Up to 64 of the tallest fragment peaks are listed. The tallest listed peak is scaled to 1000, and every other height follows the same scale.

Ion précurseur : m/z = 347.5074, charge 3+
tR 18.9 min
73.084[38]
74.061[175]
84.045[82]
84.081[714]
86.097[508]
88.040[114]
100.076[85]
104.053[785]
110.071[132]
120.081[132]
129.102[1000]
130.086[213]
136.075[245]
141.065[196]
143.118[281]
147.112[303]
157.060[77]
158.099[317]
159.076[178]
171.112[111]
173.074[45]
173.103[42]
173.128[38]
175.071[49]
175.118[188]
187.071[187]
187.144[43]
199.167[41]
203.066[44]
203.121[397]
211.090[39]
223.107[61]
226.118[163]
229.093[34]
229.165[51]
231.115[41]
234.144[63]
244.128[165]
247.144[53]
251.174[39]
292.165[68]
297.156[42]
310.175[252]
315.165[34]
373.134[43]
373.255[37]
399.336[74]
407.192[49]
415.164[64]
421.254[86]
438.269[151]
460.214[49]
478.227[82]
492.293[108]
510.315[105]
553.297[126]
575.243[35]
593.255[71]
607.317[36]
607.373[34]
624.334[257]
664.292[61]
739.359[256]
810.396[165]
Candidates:
#1 MVADADKYK (confidence 99%)
Precursor mass error: -0.4 ppm | Share of listed intensity explained: 56% | Stretches of unproven order: M1-V2
Peak annotations:
| m/z | ion |
|---|---|
| 147.112 | y1 |
| 74.061 | y1++ |
| 310.175 | y2 |
| 438.269 | y3 |
| 553.297 | y4 |
| 624.334 | y5 |
| 739.359 | y6 |
| 810.396 | y7 |
| 231.115 | b2 |
| 129.102 | y1-H2O |
| 130.086 | y1-NH3 |
| 292.165 | y2-H2O |
| 203.121 | a2 |
| 315.165 | int. ADK |
| 373.134 | int. ADAD |
| 407.192 | int. DKY |
| 478.227 | int. ADKY |
| 84.081 | Imm-K-NH3 |
| 88.040 | Imm-D |
| 104.053 | Imm-M |
| 136.075 | Imm-Y |

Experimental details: Species sampled: Schistosoma mansoni. Recorded for this sample: material: male posterior third (back end); time: adult, 45 days after mouse infection; sex: male. Enzymatic digestion was performed using trypsin.